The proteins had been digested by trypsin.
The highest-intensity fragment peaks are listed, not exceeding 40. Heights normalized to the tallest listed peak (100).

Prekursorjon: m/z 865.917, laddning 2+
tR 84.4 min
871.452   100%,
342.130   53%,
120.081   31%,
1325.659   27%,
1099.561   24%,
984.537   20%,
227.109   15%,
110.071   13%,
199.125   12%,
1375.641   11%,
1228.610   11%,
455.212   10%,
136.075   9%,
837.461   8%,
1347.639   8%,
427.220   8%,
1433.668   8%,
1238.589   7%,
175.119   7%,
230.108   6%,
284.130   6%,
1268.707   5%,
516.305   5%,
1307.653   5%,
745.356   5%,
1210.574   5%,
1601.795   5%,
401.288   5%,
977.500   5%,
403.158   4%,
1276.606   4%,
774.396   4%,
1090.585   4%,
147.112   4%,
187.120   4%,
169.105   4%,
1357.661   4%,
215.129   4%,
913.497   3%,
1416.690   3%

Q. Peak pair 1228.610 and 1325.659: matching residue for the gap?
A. The observed gap, 97.049, agrees with the residue mass of proline (P), 97.053.

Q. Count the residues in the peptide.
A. 14 residues.

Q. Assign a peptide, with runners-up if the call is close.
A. (-17.03)-QFFPEDLPEEDILR
Confidence: 99%

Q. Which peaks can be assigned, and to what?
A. 175.119 (y1), 401.288 (y3), 774.396 (y6), 871.452 (y7), 984.537 (y8), 1099.561 (y9), 1228.610 (y10), 1325.659 (y11), 427.220 (y7-H2O++), 1307.653 (y11-H2O), 1601.795 (y13-H2O), 342.130 (internal PED), 455.212 (internal PEDL), 120.081 (Imm-F)